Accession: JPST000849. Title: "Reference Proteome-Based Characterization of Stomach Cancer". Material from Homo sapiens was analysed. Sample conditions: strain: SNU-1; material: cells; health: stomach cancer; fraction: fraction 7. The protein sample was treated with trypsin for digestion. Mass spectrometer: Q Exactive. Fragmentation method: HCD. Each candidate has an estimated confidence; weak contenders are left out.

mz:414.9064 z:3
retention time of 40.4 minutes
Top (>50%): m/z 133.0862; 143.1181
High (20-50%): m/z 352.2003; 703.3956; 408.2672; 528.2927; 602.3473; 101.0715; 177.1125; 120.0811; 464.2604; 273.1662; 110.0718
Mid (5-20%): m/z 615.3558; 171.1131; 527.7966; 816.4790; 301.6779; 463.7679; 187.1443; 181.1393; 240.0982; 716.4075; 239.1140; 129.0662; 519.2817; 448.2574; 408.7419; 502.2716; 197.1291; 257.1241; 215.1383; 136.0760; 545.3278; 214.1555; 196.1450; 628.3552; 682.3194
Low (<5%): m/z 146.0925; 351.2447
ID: GLQQITGHGGLR[Label:13C(6)] (prob. 99%)
Modified residues: a heavy SILAC label on R12
Molecular formula: C46[13C]6H89N19O16
Precursor mass error: +3.0 ppm
Bonds covered: 8 of 11
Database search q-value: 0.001
From protein: NADH dehydrogenase [ubiquinone] 1 alpha subcomplex subunit 12 (NDUFA12, Q9UI09)
Position in protein: 10-21
Taxon: Homo sapiens
Neutral mass: 1241.697 Da
Peak annotations:
mz,ion
143.1181,a2
352.2003,y7++
703.3956,y7
408.2672,y4
602.3473,y6
101.0715,Q immonium
464.2604,y9-NH3++
273.1662,y5++
110.0718,H immonium
171.1131,b2
527.7966,y10-H2O++
816.4790,y8
301.6779,y6++
463.7679,y9-H2O++
187.1443,int(IT-CO)
181.1393,y1
408.7419,y8++
197.1291,int(IT-H2O)
257.1241,int(QQ)
215.1383,int(IT)
545.3278,y5
351.2447,y3